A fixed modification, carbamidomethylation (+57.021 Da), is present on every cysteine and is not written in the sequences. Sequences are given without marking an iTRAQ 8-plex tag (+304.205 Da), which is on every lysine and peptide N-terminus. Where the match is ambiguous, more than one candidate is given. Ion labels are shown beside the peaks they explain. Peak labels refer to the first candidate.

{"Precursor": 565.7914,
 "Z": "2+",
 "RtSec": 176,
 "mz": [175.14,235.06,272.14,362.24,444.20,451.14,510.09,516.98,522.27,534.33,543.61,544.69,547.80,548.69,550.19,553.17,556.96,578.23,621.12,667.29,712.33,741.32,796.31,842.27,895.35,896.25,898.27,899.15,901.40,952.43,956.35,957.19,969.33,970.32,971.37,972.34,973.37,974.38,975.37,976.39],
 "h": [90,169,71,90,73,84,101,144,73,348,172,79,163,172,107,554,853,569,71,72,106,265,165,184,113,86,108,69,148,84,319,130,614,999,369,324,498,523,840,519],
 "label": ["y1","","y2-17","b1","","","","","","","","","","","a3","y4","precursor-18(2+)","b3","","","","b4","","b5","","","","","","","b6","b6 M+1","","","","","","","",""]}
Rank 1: GSEYTNR
How sure: 98%
Runners-up: none
Modifications: only the fixed ones | Theoretical neutral mass: 1129.5671 Da | Mass error: +1.1 ppm | Explained intensity: 31% | Measured neutral mass: 1129.568 Da | Order taken from the database: S2-E3

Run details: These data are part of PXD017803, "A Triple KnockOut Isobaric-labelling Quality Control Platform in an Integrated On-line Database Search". The biological material was derived from Saccharomyces cerevisiae. The digest was prepared with trypsin. Ions fragmented via CID. Low-resolution MS/MS; allow 0.5 m/z on fragment masses.